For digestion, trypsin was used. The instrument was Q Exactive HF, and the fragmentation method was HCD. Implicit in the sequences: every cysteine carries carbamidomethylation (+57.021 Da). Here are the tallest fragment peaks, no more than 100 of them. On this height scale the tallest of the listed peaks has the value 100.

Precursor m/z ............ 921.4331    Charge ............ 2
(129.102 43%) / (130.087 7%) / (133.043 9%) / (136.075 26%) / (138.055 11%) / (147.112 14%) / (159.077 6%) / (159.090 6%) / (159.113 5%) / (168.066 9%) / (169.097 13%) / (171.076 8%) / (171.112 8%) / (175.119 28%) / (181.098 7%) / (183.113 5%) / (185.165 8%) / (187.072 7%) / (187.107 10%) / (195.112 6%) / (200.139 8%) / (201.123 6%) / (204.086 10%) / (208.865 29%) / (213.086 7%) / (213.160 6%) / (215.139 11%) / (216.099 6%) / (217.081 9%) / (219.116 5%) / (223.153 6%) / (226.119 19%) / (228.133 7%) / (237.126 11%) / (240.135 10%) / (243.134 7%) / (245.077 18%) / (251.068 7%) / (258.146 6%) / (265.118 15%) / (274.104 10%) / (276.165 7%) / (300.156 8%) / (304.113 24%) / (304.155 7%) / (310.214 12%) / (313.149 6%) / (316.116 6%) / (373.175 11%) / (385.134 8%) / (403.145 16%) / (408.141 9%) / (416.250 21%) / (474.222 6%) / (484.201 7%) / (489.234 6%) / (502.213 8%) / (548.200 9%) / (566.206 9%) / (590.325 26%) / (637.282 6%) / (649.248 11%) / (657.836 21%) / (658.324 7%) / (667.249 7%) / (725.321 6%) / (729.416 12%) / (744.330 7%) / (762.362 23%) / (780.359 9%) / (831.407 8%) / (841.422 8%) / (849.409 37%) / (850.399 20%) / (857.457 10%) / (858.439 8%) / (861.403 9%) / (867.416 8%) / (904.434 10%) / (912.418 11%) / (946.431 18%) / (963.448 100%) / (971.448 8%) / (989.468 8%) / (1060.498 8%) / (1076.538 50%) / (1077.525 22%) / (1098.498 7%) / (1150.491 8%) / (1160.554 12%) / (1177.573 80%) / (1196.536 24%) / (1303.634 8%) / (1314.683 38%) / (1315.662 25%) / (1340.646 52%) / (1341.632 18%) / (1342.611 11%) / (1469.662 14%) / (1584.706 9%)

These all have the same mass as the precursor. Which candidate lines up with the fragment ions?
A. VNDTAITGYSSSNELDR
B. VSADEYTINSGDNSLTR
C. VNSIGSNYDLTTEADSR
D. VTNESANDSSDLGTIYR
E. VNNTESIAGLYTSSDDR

Choice B (VSADEYTINSGDNSLTR).

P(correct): 99%
Labelled peaks: y9 at 963.448 | y11 at 1177.573 | y12 at 1340.646 | y10 at 1076.538 | y8 at 849.409 | y1 at 175.119 | imm. Y at 136.075 | y5 at 590.325 | y7 at 762.362 | y9-NH3 at 946.431 | internal DE at 245.077 | internal SADE at 403.145 | internal YT at 265.118 | y13 at 1469.662 | b2-H2O at 169.097 | y11-NH3 at 1160.554 | precursor-H2O++ at 912.418 | b4 at 373.175 | internal TI at 215.139 | b3-H2O at 240.135 | internal SAD at 274.104 | b2 at 187.107 | internal DEY at 408.141 | internal DE-CO at 217.081 | b8-H2O at 861.403 | y14 at 1584.706 | y8-H2O at 831.407 | internal IN-CO at 200.139 | b5 at 502.213 | internal AD at 187.072 | internal IN at 228.133 | b5-H2O at 484.201 | y2 at 276.165 | a5 at 474.222 | internal SA at 159.077 | internal SL at 201.123 | internal ADE at 316.116 | b3 at 258.146 | a2 at 159.113 | internal SL-H2O at 183.113